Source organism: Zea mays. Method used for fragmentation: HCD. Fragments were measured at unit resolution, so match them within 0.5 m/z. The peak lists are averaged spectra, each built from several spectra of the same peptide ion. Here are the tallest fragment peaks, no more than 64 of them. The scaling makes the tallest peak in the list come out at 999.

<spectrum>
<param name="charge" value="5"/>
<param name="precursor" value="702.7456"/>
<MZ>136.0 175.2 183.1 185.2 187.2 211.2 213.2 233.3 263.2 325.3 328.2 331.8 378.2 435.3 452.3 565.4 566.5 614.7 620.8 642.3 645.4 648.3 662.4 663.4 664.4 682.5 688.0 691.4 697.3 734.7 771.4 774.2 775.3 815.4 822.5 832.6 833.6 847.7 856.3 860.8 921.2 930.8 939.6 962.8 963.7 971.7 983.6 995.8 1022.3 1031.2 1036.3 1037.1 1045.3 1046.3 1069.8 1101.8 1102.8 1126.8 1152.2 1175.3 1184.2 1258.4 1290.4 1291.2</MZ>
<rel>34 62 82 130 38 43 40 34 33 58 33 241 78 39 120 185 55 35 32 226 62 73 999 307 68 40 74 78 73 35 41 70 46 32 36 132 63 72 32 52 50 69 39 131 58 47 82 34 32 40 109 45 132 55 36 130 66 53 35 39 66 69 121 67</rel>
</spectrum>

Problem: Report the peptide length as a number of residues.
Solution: 29 residues long.

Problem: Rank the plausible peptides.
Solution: IVDFFSHHPESLHM(ox)FTFLFDDVGIPLNYR (confidence 0.99)

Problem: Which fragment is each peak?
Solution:
175.2: y1
452.3: y3
565.4: y4
662.4: y5
331.8: y5^2+
832.6: y7
213.2: b2
328.2: b3
983.6: b8
847.7: b14^2+
921.2: b15^2+
971.7: b16^2+
1045.3: b17^2+
1101.8: b18^2+
1175.3: b19^2+
1290.4: b21^2+
435.3: y3-NH3
645.4: y5-NH3
691.4: b6-H2O
962.8: b16-H2O^2+
642.3: b16-H2O^3+
1036.3: b17-H2O^2+
185.2: a2
566.5: y4 M+1
663.4: y5 M+1
833.6: y7 M+1

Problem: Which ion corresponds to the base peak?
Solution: That's y5 at m/z 662.4, in other words the last 5 residues (PLNYR), charge 1+.

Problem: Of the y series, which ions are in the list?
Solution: y1, y3, y4, y5 and y7.